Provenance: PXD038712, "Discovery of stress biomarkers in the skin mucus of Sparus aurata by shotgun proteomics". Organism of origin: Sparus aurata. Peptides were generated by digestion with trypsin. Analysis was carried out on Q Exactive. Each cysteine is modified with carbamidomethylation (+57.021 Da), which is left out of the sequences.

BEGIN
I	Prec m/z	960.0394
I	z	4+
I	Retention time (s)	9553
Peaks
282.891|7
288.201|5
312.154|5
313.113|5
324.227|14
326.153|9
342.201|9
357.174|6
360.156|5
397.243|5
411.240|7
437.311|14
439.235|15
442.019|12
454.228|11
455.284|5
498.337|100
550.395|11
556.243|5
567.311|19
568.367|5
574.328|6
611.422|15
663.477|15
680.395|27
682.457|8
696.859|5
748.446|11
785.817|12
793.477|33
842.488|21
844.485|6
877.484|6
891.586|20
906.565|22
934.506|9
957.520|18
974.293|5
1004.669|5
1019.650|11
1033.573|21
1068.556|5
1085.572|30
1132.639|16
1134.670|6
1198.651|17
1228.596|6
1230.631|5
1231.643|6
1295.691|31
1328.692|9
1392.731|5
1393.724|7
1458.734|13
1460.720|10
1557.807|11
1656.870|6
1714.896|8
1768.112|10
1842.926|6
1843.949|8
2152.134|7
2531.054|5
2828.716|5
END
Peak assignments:
y2 +LR: 288.201
y4 +PL: 498.337
y5 +L: 611.422
y6 +A: 682.457
y7 +C: 842.488
y8 +D: 957.520
y9 +Q: 1085.572
y10 +L: 1198.651
y12 +ME: 1458.734
y13 +V: 1557.807
y14 +V: 1656.870
y16 +EG: 1842.926
y19 +PVL: 2152.134
y23^2: 1295.691
b4: 454.228
b5 +I: 567.311
b6 +L: 680.395
b7 +I: 793.477
b8 +L: 906.565
b9 +L: 1019.650
b10 +D: 1134.670
y9-17: 1068.556
int. PII: 324.227
int. PPM: 326.153
int. LLD: 342.201
int. LQD: 357.174
int. VME: 360.156
int. PIIL: 437.311
int. IPPM: 439.235
int. ILLD: 455.284
int. PIILI: 550.395
int. PIILIL: 663.477
Best candidate: DQPIILILLDIPPMLPVLEGVVMELQDCALPLLR
Chance of being right: 99%
PTMs: only the fixed ones | Theoretical neutral mass: 3836.1269 Da | Explained intensity: 67% | Order taken from the database: D1-I4, P12-L15, P16-L18, E19-G20, M23-E24, P31-L32, L33-R34